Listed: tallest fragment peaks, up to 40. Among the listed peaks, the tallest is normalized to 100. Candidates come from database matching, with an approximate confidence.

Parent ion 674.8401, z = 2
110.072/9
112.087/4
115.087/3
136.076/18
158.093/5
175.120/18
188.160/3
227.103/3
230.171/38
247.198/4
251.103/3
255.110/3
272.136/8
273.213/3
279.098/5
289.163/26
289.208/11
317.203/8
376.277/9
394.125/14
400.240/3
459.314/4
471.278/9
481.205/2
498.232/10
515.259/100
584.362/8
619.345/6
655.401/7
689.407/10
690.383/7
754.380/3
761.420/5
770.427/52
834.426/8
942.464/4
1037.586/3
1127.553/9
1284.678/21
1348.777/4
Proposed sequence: [TMT6plex]-SM[Oxidation]ALADPENR 0.90
Formula: C52[13C]4H94N15[15N]O20S | Calculated mass: 1347.6656 Da | Precursor mass error: +0.1 ppm | Cleavages seen: 4 of 9 | Source protein: Beta-1-syntrophin (SNTB1, Q13884) | Species: Homo sapiens | Measured neutral mass: 1347.666 Da | Stretches of unproven order: M2-D6, P7-E8
Fragment assignments: 112.09 -> imm(R-NH3); 158.09 -> y1-NH3; 175.12 -> y1; 227.10 -> internal PE; 230.17 -> intact tag; 272.14 -> y2-NH3; 289.16 -> y2; 289.21 -> a1; 317.20 -> b1; 400.24 -> b2-CH4SO; 471.28 -> b3-CH4SO; 498.23 -> y4-NH3; 515.26 -> y4; 584.36 -> b4-CH4SO; 655.40 -> b5-CH4SO; 770.43 -> b6-CH4SO; 834.43 -> b6

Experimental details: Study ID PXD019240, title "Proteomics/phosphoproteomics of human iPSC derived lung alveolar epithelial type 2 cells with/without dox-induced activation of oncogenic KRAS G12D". Biological source: Homo sapiens. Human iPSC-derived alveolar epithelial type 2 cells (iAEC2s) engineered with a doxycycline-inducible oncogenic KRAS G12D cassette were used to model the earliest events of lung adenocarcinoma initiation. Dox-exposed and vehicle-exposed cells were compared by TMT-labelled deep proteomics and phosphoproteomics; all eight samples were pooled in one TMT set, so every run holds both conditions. Sample conditions: strain: iPSC line with NKX2-1 GFP and SFTPC tdTomato reporters; material: iPSC-derived alveolar epithelial type 2 cells; genotype: doxycycline-inducible KRAS G12D in AAVS1; extract: whole proteome; tmt mix: doxycycline vs vehicle. Enzyme used for proteolysis: trypsin. MS instrument: Q Exactive HF-X. Processing: isotope clusters collapsed and converted to charge 1; other peaks left as measured.